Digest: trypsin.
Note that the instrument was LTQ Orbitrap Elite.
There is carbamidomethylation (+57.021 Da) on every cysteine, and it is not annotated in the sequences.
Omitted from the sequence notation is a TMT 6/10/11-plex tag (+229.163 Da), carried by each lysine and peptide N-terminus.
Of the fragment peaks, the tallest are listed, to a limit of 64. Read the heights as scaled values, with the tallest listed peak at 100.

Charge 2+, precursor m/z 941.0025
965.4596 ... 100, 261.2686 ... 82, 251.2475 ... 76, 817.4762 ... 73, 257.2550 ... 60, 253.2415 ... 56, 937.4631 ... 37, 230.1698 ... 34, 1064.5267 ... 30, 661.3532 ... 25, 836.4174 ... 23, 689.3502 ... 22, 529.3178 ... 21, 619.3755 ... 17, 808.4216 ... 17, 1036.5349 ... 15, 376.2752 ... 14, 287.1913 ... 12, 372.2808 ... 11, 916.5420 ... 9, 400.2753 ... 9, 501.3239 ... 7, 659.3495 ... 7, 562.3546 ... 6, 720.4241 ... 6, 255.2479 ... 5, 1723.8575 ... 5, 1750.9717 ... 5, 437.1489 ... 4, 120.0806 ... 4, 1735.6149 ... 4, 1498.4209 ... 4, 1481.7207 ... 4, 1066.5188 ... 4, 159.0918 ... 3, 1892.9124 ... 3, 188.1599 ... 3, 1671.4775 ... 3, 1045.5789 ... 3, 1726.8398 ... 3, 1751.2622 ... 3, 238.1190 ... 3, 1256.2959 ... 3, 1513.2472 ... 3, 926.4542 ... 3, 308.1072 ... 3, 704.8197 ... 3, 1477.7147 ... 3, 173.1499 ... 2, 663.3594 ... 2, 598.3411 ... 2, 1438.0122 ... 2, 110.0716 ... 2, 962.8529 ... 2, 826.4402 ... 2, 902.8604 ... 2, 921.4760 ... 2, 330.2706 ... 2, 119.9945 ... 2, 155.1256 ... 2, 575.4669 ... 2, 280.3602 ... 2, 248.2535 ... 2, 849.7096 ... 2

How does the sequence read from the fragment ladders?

Given a precursor m/z of 941.0025 and a charge of 2+, the neutral mass equals 1879.990 Da.

The y series goes from the C-terminus, and its starting value is water plus a proton (19.018):
y1 376.2752: +357.2574 = K(+229.16)
y2 562.3546: +186.0794 = W
y3 619.3755: +57.0209 = G
y4 720.4241: +101.0486 = T
y5 817.4762: +97.0521 = P
y6 916.5420: +99.0658 = V
y7 1045.5789: +129.0369 = E
y? 1481.7207: +436.1418 = an unread stretch
From the final y ion to the full peptide (MH+): 399.28 = a mass that would fit A + V, or G + L/I, after taking off the terminal +229.16

Reading from the N-terminal end, the b series starts at a proton (1.007):
b1 287.1913: +286.1840 = G with the terminal +229.16
b2 400.2753: +113.0840 = L/I
b3 529.3178: +129.0425 = E
b4 689.3502: +160.0324 = C(+57.02)
b5 836.4174: +147.0672 = F
b6 965.4596: +129.0422 = E
b7 1064.5267: +99.0671 = V

The matched peptide reads GLECFEVPTGWK and has a calculated mass of 1879.991 Da. Telling L from I takes more than these masses.

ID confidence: 0.99
Peak identities:
- y1 +K, 376.2752
- y2 +W, 562.3546
- y3 +G, 619.3755
- y4 +T, 720.4241
- y5 +P, 817.4762
- y6 +V, 916.5420
- y7 +E, 1045.5789
- y10 +ECF, 1481.7207
- b1 +G, 287.1913
- b2 +L, 400.2753
- b3 +E, 529.3178
- b4 +C, 689.3502
- b5 +F, 836.4174
- b6 +E, 965.4596
- b7 +V, 1064.5267
- a2, 372.2808
- a3, 501.3239
- a4, 661.3532
- a5, 808.4216
- a6, 937.4631
- a7, 1036.5349
- internal-CF, 308.1072
- internal-ECF, 437.1489
- imm(F), 120.0806
- imm(W), 159.0918
- cleaved tag, 230.1698